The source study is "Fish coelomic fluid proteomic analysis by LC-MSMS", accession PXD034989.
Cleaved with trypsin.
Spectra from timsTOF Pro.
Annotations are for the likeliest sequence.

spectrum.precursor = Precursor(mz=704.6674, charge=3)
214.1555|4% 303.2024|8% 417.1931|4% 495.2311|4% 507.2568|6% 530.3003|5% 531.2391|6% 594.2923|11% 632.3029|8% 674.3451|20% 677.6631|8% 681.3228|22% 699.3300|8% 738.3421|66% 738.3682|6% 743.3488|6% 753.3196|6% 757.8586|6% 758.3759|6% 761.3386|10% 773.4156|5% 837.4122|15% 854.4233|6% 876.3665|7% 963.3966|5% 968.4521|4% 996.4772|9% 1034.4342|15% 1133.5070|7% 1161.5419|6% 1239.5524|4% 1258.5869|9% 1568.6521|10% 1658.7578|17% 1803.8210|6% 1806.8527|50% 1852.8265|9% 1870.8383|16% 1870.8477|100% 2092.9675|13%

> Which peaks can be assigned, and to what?
- y3 +VGK, 303.2024
- y5 +GM[+15.9949], 507.2568
- y6 +S, 594.2923
- y7 +S, 681.3228
- y8 +G, 738.3421
- y9 +V, 837.4122
- y13, 1239.5524
- y15(2+) +FK, 757.8586
- y17 +GS, 1658.7578
- y19 +PD, 1870.8477
- y8-64, 674.3451
- y9-64, 773.4156
- y19-64, 1806.8527
- y19-18, 1852.8265
- a2, 214.1555
- internal-PDGSFK, 632.3029

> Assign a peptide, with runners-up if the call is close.
QLPDGSFKEDSAVGSSGM[+15.9949]VGK [99%]

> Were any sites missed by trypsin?
No cut occurred after K8, so the count is 1.

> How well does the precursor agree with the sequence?
The error is -1.8 ppm, given a calculated m/z of 704.6686.

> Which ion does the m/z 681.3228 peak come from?
The ion y7 accounts for m/z 681.3228: the last 7 residues (SSGMVGK), charge 1+.